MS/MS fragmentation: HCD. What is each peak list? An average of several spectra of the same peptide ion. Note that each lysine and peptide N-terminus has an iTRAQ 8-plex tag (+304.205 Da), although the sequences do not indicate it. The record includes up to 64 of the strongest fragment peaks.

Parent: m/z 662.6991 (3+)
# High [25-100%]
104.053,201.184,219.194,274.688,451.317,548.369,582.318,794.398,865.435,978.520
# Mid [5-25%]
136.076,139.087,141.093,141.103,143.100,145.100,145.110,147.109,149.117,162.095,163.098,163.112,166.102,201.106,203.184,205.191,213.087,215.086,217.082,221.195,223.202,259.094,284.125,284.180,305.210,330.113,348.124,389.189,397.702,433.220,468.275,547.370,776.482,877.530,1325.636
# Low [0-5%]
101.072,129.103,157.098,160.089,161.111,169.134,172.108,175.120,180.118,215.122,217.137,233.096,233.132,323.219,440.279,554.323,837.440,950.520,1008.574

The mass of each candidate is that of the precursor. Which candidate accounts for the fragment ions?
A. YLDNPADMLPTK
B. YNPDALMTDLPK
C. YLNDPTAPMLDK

B, namely YNPDALMTDLPK. Series b and y, matched ions: 4 for A, 12 for B and 2 for C.

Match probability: 99%
Annotation: y1 at 451.317, y2 at 548.369, y2++ at 274.688, y4 at 776.482, y5 at 877.530, y6 at 1008.574, b1 at 468.275, b2 at 582.318, b4 at 794.398, b5 at 865.435, b6 at 978.520, b9 at 1325.636, a1 at 440.279, a2 at 554.323, a5 at 837.440, a6 at 950.520, PD internal at 213.087, MT-H2O internal at 215.086, TD internal at 217.082, MT internal at 233.096, PDA internal at 284.125, MTD-H2O internal at 330.113, MTD internal at 348.124, immonium M at 104.053, immonium Y at 136.076, cleaved tag at 305.210